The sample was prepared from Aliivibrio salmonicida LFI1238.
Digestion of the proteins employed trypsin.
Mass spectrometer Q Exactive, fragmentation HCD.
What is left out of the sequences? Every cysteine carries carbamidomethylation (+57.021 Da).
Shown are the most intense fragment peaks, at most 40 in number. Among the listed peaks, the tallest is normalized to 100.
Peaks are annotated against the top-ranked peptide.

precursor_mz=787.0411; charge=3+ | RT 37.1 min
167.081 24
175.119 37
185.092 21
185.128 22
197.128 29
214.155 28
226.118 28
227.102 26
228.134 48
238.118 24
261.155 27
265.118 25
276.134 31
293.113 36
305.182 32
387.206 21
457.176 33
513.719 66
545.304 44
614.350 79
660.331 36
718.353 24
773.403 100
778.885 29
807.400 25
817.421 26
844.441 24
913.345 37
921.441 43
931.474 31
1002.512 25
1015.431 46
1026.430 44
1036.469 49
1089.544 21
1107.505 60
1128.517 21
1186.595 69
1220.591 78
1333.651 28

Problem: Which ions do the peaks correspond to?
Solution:
| m/z | ion |
|---|---|
| 175.119 | y1 +R |
| 545.304 | y5 |
| 660.331 | y6 +D |
| 807.400 | y7 +F |
| 921.441 | y8 +N |
| 1036.469 | y9 +D |
| 1107.505 | y10 +A |
| 1220.591 | y11 +L |
| 913.345 | b8 |
| 457.176 | b8^2+ |
| 1026.430 | b9 +L |
| 513.719 | b9^2+ |

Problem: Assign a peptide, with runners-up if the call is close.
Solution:
- ADHEAM(+15.99)QNLILADNFDEAAVR (0.99)